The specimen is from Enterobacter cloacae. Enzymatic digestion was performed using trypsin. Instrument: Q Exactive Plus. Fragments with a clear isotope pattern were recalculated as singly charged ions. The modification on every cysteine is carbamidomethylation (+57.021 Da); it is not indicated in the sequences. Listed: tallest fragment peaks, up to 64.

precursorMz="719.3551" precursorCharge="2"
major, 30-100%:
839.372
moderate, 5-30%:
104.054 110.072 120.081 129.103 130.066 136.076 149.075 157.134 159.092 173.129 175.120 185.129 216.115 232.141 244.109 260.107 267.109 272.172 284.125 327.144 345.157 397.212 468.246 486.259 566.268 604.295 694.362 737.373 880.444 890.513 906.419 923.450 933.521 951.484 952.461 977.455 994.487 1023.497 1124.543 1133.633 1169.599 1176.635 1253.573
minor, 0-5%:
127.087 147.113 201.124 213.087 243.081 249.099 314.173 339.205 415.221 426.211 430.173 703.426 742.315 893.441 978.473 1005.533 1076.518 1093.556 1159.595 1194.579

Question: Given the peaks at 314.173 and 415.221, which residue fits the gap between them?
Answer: The difference is 101.048, which corresponds to threonine (T), residue mass 101.048.

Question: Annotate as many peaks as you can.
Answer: 839.37 [y7]; 952.46 [y8]; 157.13 [a2]; 185.13 [b2]; 136.08 [immonium Y]; 104.05 [immonium M]; 1124.54 [y10]; 232.14 [y2]; 1023.50 [y9]; 175.12 [y1]; 468.25 [b5-18]; 397.21 [b4-18]; 486.26 [b5]; 1253.57 [y11]; 314.17 [b3]; 415.22 [b4]; 742.32 [y6]

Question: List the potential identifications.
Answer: ALETALPYMTDGR, very high